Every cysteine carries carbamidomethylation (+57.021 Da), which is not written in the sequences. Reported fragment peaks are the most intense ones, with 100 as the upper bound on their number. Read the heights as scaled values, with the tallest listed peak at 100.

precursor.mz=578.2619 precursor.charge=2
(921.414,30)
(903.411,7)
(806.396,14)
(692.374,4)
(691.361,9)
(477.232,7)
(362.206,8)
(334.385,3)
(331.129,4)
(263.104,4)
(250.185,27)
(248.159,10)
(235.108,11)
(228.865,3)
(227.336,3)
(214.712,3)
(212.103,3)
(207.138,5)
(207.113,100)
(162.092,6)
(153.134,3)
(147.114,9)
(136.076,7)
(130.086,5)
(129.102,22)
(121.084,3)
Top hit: SFDDLTDNTK
Est. probability: 0.99
Lower-ranked matches: nothing close
PTMs: none | Molecular formula: C48H74N12O21 | Calculated monoisotopic mass: 1154.5091 Da | Matched intensity: 76% | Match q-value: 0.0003 | Residues whose order the peaks leave open: S1-F2, L5-T6
Fragment assignments:
y1: 147.11
y2: 248.16
y3: 362.21
y4: 477.23
y6: 691.36
y7: 806.40
y8: 921.41
b2: 235.11
y1-18: 129.10
y1-17: 130.09
y8-18: 903.41
a2: 207.11
int. FD: 263.10

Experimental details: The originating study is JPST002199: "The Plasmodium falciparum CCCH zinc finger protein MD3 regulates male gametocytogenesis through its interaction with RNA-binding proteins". The sample: organism: Plasmodium falciparum. The digestion used trypsin. Peptides were fragmented with HCD.